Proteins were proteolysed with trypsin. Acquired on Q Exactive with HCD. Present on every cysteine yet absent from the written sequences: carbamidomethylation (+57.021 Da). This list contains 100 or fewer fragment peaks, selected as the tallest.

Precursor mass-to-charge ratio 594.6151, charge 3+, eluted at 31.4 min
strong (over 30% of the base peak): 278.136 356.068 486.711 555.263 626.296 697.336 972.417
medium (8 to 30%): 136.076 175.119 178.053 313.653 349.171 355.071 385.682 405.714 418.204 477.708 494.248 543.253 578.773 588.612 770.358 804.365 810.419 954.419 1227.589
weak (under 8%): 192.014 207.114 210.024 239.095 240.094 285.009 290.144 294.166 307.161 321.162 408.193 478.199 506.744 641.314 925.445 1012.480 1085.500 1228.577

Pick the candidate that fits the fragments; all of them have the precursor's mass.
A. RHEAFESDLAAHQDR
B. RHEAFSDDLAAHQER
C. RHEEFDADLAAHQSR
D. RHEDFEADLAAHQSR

The answer is A.

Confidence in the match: very high, 99%
Ions assigned: 175.12 y1; 278.14 y4++; 290.14 y2; 294.17 b2; 313.65 y5++; 321.16 b5++; 349.17 y6++; 385.68 b6++; 405.71 y7++; 418.20 y3; 477.71 b8-H2O++; 478.20 b8-NH3++; 486.71 b8++; 494.25 b4; 506.74 y9++; 543.25 b9++; 555.26 y4; 578.77 b10++; 588.61 precursor-H2O+++; 626.30 y5; 641.31 b5; 697.34 y6; 770.36 b6; 804.37 b14++; 810.42 y7; 925.45 y8; 972.42 b8; 1012.48 y9; 1085.50 b9